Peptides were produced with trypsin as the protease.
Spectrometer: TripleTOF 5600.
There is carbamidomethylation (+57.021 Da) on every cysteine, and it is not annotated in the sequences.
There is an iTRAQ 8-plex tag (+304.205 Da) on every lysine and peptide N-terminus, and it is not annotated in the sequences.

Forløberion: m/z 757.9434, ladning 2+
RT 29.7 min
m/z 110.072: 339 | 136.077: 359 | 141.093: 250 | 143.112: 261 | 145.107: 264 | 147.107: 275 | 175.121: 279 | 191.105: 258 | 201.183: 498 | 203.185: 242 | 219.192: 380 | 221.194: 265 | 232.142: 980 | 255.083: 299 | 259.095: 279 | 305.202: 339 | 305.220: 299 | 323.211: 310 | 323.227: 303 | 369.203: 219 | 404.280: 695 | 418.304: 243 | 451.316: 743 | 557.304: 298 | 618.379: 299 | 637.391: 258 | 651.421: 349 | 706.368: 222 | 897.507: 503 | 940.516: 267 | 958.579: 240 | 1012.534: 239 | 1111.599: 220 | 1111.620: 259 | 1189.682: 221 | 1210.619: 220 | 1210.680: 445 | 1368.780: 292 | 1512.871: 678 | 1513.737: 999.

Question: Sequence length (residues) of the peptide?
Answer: 12 residues.

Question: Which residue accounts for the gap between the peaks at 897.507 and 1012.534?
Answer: Delta = 115.027; match: aspartate (D) (residue mass 115.027).

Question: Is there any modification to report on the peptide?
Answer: No modifications to list.

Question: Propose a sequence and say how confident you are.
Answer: VVDALGVPIDGR
Confidence in the match: almost certain

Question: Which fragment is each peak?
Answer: 175.121 (y1) | 232.142 (y2) | 404.280 (b1) | 557.304 (y5) | 618.379 (b3) | 897.507 (y9) | 958.579 (b7) | 1012.534 (y10) | 1111.620 (y11)